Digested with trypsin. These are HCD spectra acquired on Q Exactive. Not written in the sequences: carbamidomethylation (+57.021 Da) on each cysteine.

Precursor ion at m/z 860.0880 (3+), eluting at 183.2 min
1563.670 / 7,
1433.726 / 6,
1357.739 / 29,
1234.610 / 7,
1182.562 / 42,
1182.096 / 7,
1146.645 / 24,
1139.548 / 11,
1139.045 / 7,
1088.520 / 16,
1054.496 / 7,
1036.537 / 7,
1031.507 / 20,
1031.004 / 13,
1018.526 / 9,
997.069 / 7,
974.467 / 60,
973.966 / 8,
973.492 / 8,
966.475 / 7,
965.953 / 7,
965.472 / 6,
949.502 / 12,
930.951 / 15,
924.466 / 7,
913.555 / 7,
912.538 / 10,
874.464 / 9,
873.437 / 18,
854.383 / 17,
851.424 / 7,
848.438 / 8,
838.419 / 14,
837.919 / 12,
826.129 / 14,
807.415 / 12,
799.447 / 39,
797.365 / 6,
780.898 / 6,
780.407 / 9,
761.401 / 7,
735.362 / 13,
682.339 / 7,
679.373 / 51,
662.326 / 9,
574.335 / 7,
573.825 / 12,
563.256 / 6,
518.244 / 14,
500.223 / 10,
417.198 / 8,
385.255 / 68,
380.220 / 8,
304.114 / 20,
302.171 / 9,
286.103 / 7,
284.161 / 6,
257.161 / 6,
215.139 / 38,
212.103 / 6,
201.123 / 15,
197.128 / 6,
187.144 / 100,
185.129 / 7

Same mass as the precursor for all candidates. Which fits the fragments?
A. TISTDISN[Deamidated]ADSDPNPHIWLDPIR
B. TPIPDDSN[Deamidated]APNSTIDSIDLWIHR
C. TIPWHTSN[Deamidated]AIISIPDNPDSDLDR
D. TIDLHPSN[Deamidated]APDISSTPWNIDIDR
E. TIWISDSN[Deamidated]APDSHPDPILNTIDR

A

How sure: 0.99
Annotated peaks: 187.144 -> a2, 197.128 -> b2-H2O, 201.123 -> int(IS), 212.103 -> int(PN), 215.139 -> b2, 284.161 -> b3-H2O, 286.103 -> int(STD-H2O), 302.171 -> b3, 304.114 -> int(STD), 385.255 -> y3, 417.198 -> int(ISTD), 518.244 -> b5, 573.825 -> y9^2+, 679.373 -> y11^2+, 780.407 -> y13^2+, 799.447 -> y6, 837.919 -> y14^2+, 838.419 -> y14^2+ iso1, 873.437 -> y15^2+, 912.538 -> y7, 930.951 -> y16^2+, 965.472 -> y17-H2O^2+, 965.953 -> y17-NH3^2+, 974.467 -> y17^2+, 1031.004 -> y18^2+, 1031.507 -> y18^2+ iso1, 1088.520 -> y19^2+, 1139.045 -> y20^2+, 1139.548 -> y20^2+ iso1, 1146.645 -> y9, 1182.562 -> y21^2+, 1357.739 -> y11